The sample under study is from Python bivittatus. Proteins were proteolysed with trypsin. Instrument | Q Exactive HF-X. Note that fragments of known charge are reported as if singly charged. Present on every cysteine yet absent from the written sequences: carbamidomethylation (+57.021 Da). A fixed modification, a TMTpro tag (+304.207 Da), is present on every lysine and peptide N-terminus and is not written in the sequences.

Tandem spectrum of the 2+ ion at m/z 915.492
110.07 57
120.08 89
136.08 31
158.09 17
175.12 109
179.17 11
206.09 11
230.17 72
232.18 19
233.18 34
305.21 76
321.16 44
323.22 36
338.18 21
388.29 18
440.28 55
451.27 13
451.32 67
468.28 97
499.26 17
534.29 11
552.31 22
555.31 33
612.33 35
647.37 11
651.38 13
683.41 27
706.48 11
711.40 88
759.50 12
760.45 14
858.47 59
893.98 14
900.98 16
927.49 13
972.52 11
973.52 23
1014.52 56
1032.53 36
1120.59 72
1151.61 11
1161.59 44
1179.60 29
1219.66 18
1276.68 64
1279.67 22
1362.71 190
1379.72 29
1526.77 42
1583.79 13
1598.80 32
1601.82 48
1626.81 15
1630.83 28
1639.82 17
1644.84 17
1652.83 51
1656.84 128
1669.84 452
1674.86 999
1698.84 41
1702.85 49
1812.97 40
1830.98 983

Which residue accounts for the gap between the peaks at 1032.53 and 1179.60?
The difference is 147.07, which corresponds to phenylalanine (F), residue mass 147.07.

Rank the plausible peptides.
YSGVFSSFVTIYR (99%)

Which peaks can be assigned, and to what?
120.08 [Imm-F]; 136.08 [Imm-Y]; 158.09 [y1-NH3]; 175.12 [y1]; 305.21 [whole tag]; 321.16 [y2-NH3]; 338.18 [y2]; 440.28 [a1]; 451.27 [y3]; 468.28 [b1]; 552.31 [y4]; 555.31 [b2]; 612.33 [b3]; 651.38 [y5]; 683.41 [a4]; 711.40 [b4]; 858.47 [b5]; 927.49 [b6-H2O]; 972.52 [y8]; 1014.52 [b7-H2O]; 1032.53 [b7]; 1151.61 [a8]; 1161.59 [b8-H2O]; 1179.60 [b8]; 1362.71 [y12]; 1379.72 [b10]

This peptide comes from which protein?
Mitochondrial carrier homolog 2 (MTCH2, A0A9F2WFU8), residues 157 to 169.

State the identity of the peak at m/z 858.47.
Ion: b5. m/z: 858.47. Corresponds to the first 5 residues (YSGVF), charge 1+.

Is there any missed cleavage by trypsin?
No, none.